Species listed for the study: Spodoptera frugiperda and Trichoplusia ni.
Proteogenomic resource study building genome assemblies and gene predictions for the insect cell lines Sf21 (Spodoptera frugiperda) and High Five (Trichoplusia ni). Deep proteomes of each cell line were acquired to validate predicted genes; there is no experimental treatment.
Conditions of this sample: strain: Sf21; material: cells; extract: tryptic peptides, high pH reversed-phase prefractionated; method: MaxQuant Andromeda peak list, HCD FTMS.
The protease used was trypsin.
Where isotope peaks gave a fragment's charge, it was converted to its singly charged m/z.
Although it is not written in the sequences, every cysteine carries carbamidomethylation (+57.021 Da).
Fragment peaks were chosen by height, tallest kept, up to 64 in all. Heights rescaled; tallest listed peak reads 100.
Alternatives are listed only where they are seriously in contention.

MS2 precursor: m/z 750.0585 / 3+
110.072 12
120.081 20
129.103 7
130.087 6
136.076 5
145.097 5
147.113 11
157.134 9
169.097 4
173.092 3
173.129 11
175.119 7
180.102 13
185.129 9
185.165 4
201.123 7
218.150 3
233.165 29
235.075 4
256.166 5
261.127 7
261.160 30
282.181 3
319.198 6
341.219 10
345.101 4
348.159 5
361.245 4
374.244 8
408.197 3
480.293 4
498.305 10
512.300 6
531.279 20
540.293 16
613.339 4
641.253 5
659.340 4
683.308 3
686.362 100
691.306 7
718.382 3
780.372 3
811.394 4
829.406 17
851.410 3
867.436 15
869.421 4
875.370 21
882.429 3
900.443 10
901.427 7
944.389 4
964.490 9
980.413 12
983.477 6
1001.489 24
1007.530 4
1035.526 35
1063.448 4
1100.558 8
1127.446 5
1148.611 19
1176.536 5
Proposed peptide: ALAFHPTEPALVTASEDHTLK [99%]
Monoisotopic mass: 2247.1535 Da; Precursor error: +0.1 ppm; Intensity explained: 42%; Bonds covered: 13 of 20; From protein: SFRICE_002609 (LOC118265212, A0A2H1VCR1); Protein positions: 378-398; Species: Spodoptera frugiperda
Peaks accounted for:
147.113,y1
361.245,y3
498.305,y4
829.406,y7
900.443,y8
1001.489,y9
1100.558,y10
185.129,b2
256.166,b3
540.293,b5
867.436,b8
964.490,b9
1035.526,b10
1148.611,b11
129.103,y1-H2O
130.087,y1-NH3
480.293,y4-H2O
811.394,y7-H2O
882.429,y8-H2O
983.477,y9-H2O
157.134,a2
512.300,a5
1007.530,a10
282.181,int. PAL
110.072,imm H
120.081,imm F